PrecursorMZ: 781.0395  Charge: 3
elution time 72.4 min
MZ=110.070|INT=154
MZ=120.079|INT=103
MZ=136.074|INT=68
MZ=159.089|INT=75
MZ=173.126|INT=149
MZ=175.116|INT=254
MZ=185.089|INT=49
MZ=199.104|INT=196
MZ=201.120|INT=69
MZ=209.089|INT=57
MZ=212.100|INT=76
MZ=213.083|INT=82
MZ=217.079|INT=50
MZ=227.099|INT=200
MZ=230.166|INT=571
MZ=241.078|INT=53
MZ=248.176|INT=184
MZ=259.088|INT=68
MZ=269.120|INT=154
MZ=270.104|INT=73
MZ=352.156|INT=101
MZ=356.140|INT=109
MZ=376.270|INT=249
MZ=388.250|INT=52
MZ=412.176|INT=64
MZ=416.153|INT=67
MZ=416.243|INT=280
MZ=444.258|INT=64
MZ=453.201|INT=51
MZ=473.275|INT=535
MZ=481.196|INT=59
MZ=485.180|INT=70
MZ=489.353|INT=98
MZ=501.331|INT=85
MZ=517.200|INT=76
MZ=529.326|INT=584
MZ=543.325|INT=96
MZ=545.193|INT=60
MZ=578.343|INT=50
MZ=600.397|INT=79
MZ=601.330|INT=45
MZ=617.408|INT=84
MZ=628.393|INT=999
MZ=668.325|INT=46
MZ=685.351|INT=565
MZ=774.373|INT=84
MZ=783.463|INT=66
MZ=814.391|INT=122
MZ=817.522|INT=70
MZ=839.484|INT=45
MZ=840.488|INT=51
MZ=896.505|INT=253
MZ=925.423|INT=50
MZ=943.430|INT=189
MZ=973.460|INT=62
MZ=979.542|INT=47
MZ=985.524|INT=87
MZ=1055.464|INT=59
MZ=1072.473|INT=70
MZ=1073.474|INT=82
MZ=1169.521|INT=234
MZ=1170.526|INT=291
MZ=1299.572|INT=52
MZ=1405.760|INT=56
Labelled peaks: 628.39 b3, 529.33 b2, 230.17 intact tag, 685.35 y7, 473.28 y5, 1170.53 y11 M+1, 416.24 b1, 175.12 y1, 896.51 b7, 1169.52 y11, 227.10 internal EP, 199.10 internal EP-CO, 943.43 y9, 269.12 internal PGGG, 814.39 y8, 356.14 internal EPE, 501.33 a2, 1073.47 y10 M+1, 213.08 internal PD, 600.40 a3, 212.10 internal PGG, 159.09 imm W, 270.10 internal PDG, 1072.47 y10, 485.18 internal EPEE, 259.09 internal EE, 416.15 internal PGGGM(+15.99), 412.18 internal PDGAA, 545.19 internal PGGGM(+15.99)E, 209.09 internal EP-H2O, 241.08 internal EE-H2O, 388.25 a1, 925.42 y9-H2O, 185.09 internal PD-CO, 979.54 b8-CH4SO, 668.33 y7-NH3, 839.48 b6
Putative peptide: (+229.16)-WIVPGGGM(+15.99)EPEEEPDGAAVR
Estimated confidence: high, 99%
Other contenders: none in contention
Formula: C99[13C]4H158N25[15N]O34S | Theoretical neutral mass: 2340.1259 Da | Share of listed intensity explained: 75% | Bond coverage: 12 of 19 | Source protein: Diphosphoinositol polyphosphate phosphohydrolase 3-alpha (Nudt10, P0C027) | Location: 45-64 | Order taken from the database: P4-G6, M8-E9, P14-D15, G16-V19

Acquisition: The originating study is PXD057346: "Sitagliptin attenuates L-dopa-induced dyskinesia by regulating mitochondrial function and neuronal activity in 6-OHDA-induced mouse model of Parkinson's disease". The sample derives from Mus musculus. Experimental condition: run type: fraction series; material: striatum; mixed conditions: vehicle + L-dopa and sitagliptin + L-dopa; fraction: fraction 11. The digest was prepared with trypsin. Instrument: Orbitrap Exploris 240, HCD.